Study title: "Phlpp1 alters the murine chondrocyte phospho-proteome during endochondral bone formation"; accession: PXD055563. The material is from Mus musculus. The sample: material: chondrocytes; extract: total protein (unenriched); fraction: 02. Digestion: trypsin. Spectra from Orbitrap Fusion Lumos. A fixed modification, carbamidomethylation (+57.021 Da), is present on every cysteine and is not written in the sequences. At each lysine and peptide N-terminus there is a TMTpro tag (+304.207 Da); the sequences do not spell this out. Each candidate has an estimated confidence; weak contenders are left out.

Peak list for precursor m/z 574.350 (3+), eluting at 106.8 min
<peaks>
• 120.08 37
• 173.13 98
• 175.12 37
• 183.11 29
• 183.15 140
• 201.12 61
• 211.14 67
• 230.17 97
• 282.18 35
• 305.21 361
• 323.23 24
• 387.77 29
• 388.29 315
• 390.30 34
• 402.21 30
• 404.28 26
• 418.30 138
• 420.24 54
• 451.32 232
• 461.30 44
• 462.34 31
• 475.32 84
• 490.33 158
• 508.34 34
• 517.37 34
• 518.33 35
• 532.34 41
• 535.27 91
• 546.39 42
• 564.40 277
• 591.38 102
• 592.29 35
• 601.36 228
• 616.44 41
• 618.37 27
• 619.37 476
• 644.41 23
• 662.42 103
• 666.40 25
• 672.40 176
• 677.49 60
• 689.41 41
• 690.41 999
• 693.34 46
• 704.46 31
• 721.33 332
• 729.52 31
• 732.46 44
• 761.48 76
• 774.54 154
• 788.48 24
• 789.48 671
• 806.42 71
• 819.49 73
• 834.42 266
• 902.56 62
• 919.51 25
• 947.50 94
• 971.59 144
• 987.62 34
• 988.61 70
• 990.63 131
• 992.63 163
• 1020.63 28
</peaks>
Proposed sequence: DN(deam)GELLPILK
Conf.: firm
PTMs: deamidation on N2
Chemical formula: C66[13C]14H135N13[15N]4O23
Calculated mass: 1720.0268 Da
Cleavages seen: 9 of 9
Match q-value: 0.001
Protein's organism: Mus musculus
Order not shown by the fragments: none
Fragment annotation: 305.21 = cleaved tag, 387.77 = y4²⁺, 420.24 = b1, 451.32 = y1, 535.27 = b2, 546.39 = y2-H2O, 564.40 = y2, 592.29 = b3, 677.49 = y3, 693.34 = a4, 721.33 = b4, 774.54 = y4, 806.42 = a5, 834.42 = b5, 919.51 = a6, 947.50 = b6